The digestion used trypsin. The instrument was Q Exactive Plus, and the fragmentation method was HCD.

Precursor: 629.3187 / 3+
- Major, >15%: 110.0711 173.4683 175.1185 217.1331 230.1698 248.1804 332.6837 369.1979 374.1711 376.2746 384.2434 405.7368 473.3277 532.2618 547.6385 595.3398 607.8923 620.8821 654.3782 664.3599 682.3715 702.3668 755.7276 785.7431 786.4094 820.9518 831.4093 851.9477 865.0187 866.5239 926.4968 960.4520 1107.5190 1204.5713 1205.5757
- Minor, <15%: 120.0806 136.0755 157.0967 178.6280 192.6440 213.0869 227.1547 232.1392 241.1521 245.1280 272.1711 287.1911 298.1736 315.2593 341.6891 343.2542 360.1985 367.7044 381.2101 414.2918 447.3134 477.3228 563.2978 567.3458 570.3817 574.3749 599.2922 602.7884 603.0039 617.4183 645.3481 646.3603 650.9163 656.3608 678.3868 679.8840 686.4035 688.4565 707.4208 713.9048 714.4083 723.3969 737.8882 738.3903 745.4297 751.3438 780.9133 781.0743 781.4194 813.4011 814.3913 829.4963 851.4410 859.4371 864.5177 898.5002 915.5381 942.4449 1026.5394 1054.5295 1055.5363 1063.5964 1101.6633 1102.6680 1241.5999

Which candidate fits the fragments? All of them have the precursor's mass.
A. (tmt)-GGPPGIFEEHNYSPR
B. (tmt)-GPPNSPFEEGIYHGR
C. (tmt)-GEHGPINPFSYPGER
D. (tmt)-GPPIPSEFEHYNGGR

B.

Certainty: secure
Peak assignments:
110.0711  immonium H
120.0806  immonium F
136.0755  immonium Y
175.1185  y1
230.1698  whole tag
232.1392  y2
287.1911  b1
369.1979  y3
374.1711  internal-PFE
384.2434  b2
532.2618  y4
567.3458  a4
595.3398  b4
602.7884  y10++
645.3481  y5
654.3782  a5
664.3599  b5-H2O
682.3715  b5
702.3668  y6
813.4011  y7-H2O
831.4093  y7
898.5002  a7
926.4968  b7
942.4449  y8-H2O
960.4520  y8
1055.5363  b8
1107.5190  y9
1204.5713  y10
1205.5757  y10 M+1
1241.5999  b10